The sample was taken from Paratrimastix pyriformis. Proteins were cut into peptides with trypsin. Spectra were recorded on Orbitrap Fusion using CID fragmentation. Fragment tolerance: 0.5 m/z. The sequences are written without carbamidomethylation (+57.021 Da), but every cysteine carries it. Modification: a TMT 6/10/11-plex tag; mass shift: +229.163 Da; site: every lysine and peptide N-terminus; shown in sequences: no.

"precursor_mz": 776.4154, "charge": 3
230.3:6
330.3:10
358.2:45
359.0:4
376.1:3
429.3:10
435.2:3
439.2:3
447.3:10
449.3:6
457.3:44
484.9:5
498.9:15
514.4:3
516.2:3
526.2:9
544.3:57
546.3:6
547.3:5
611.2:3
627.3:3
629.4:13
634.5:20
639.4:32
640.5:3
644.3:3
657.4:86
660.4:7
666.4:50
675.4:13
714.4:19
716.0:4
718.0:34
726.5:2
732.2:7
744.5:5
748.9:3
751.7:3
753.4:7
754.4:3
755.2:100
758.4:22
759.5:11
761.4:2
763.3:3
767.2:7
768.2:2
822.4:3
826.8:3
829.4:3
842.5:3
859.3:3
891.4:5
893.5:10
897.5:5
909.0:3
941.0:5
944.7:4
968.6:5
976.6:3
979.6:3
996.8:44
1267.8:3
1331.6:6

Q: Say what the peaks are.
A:
- 358.2: y1-H2O
- 376.1: y1
- 429.3: y2-H2O
- 447.3: y2
- 449.3: b6^2+
- 498.9: b7^2+
- 546.3: y3
- 627.3: b3-NH3
- 644.3: b3
- 660.4: b10^2+
- 666.4: y10^2+
- 675.4: y4
- 716.0: y11^2+
- 718.0: b11^2+
- 753.4: b12^2+
- 822.4: y5
- 842.5: y14^2+
- 891.4: b14^2+
- 893.5: y6
- 897.5: b6
- 941.0: b15^2+
- 979.6: b7-NH3
- 996.8: b7
- 1331.6: y10

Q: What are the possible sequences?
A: EREPGVVPPEDAM(ox)EVAK [firm, 99%]

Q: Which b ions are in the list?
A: b3, b6, b7, b10, b11, b12, b14 and b15.